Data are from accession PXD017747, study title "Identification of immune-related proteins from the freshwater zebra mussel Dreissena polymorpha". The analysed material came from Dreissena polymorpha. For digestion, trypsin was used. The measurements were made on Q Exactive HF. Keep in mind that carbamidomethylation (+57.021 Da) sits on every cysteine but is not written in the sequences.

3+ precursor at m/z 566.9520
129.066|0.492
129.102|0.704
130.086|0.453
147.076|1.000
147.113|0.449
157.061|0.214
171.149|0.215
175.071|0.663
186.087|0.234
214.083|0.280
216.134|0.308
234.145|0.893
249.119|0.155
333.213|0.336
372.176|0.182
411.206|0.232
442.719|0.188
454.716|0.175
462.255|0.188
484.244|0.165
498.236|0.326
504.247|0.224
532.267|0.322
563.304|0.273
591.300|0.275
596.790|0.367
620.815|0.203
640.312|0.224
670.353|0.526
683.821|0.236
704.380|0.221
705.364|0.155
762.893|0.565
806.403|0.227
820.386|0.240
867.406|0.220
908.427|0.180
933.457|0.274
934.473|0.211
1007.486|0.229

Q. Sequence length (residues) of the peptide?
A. Its length is 15 residues.

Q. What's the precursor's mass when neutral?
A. M = (m/z − 1.00728) × 3 = 1697.834 Da.

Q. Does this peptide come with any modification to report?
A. No modification to report.

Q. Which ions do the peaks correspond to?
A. {"y1-18": 129.102, "y1-17": 130.086, "a2": 147.076, "y1": 147.113, "b2-18": 157.061, "b2": 175.071, "int. GQ": 186.087, "b3-18": 214.083, "y2-18": 216.134, "y2": 234.145, "y3": 333.213, "int. IEE": 372.176, "y4": 462.255, "b9^2": 498.236, "y9^2": 563.304, "y5": 591.300, "y10^2": 620.815, "y11^2": 670.353, "b12^2": 683.821, "y6": 704.380, "y13^2": 762.893, "y14^2": 806.403, "b8": 867.406}

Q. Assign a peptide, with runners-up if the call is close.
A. SSGQVDRHQIEEVSK
Confidence: very high, 99%
Competing matches: none found

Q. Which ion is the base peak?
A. The ion a2 accounts for m/z 147.076: the first 2 residues (SS), charge 1+, minus CO.

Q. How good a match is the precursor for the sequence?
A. The theoretical m/z is 566.9517, which gives an error of +0.5 ppm.

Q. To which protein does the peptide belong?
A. Fibrinogen C-terminal domain-containing protein (DPMN_145830, A0A9D4IXW7), residues 59 to 73.